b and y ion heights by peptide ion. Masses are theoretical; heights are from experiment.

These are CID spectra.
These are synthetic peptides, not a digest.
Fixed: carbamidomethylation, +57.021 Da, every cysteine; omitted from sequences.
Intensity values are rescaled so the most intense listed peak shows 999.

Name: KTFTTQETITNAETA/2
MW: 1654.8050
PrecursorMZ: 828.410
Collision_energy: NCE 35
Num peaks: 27
320.145 32 y3
377.218 21 b3
391.182 21 y4
469.235 21 b8++
478.266 63 b4
505.225 63 y5
579.314 84 b5
606.273 368 y6
633.322 42 b11++
668.841 294 b12++
707.372 179 b6
719.357 231 y7
733.362 673 b13++
783.886 925 b14++
820.405 95 y8
836.415 105 b7
937.463 210 b8
949.447 95 y9
1050.547 999 b9
1077.506 53 y10
1151.594 263 b10
1178.554 53 y11
1265.637 200 b11
1279.601 32 y12
1336.674 273 b12
1426.670 21 y13
1465.717 189 b13

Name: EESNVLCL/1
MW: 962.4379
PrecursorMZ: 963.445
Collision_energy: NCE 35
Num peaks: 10
292.133 40 y2
346.124 40 b3
405.217 100 y3
460.167 70 b4
504.285 40 y4
559.236 739 b5
618.328 70 y5
672.320 999 b6
705.360 10 y6
832.351 939 b7

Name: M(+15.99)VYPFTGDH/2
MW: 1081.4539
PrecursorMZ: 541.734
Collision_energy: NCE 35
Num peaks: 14
247.111 330 b2
328.125 40 y3
337.151 30 y6++
410.174 609 b3
418.682 60 y7++
429.173 90 y4
507.227 20 b4
576.241 40 y5
654.296 10 b5
673.294 999 y6
755.343 10 b6
836.357 649 y7
927.392 20 b8
935.426 20 y8

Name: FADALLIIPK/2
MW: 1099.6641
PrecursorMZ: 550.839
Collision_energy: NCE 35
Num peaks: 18
219.113 307 b2
244.166 661 y2
334.140 230 b3
357.250 784 y3
405.177 277 b4
441.787 46 y8++
470.334 400 y4
477.305 31 y9++
518.261 569 b5
583.418 738 y5
631.345 369 b6
696.502 415 y6
744.429 768 b7
767.539 200 y7
857.513 707 b8
882.566 999 y8
953.603 77 y9
954.566 46 b9

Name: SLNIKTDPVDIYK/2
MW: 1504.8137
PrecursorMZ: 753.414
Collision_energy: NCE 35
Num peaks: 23
310.176 200 y2
315.166 10 b3
423.260 140 y3
425.221 10 y7++
538.287 200 y4
539.793 80 y9++
542.288 10 b10++
556.345 350 b5
596.335 20 y10++
637.356 20 y5
653.356 909 y11++
657.393 180 b6
680.361 20 b12++
709.898 50 y12++
734.408 649 y6
772.420 280 b7
849.435 430 y7
950.483 999 y8
968.541 100 b9
1083.568 110 b10
1196.652 250 b11
1305.705 40 y11
1359.715 100 b12

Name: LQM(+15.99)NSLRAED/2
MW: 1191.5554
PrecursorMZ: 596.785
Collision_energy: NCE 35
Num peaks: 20
242.150 200 b2
263.087 80 y2
334.124 40 y3
389.185 40 b3
402.696 20 y7++
430.226 70 b7++
465.745 120 b8++
476.214 70 y8++
490.226 240 y4
503.228 90 b4
530.266 999 b9++
540.243 190 y9++
590.260 30 b5
603.310 80 y5
690.342 110 y6
703.344 70 b6
804.385 200 y7
859.445 200 b7
930.483 280 b8
951.420 619 y8

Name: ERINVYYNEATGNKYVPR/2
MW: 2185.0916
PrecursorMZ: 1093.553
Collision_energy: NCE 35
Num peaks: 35
371.240 20 y3
513.278 20 b4
534.303 60 y4
612.346 30 b5
662.398 40 y5
775.410 50 b6
776.441 40 y6
787.884 20 y13++
826.905 10 b14++
833.463 80 y7
894.439 50 y15++
908.437 90 b15++
934.510 80 y8
938.473 70 b7
950.981 20 y16++
957.971 70 b16++
1005.548 350 y9
1006.497 150 b17++
1029.032 999 y17++
1052.516 200 b8
1134.590 80 y10
1181.559 230 b9
1248.633 130 y11
1252.596 60 b10
1353.643 40 b11
1410.665 30 b12
1411.696 170 y12
1524.708 70 b13
1574.760 170 y13
1652.803 40 b14
1673.828 40 y14
1787.871 50 y15
1815.866 20 b15
1900.955 60 y16
1914.934 70 b16

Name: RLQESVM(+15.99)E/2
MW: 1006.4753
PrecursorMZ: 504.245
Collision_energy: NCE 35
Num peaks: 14
148.060 70 y1
270.192 30 b2
295.096 739 y2
357.201 50 b6++
394.164 80 y3
398.251 130 b3
430.718 689 b7++
481.196 140 y4
527.294 160 b4
610.239 100 y5
614.326 90 b5
713.394 999 b6
738.297 20 y6
860.429 539 b7

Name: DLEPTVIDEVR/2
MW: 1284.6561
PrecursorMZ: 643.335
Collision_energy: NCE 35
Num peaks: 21
229.118 170 b2
274.187 30 y2
358.161 240 b3
403.230 20 y3
416.232 10 y7++
455.214 40 b4
464.759 509 y8++
518.257 130 y4
529.280 230 y9++
556.261 20 b5
585.822 30 y10++
631.341 260 y5
655.330 50 b6
730.409 50 y6
768.414 60 b7
831.457 20 y7
883.441 10 b8
928.510 999 y8
1012.483 10 b9
1057.552 60 y9
1111.552 30 b10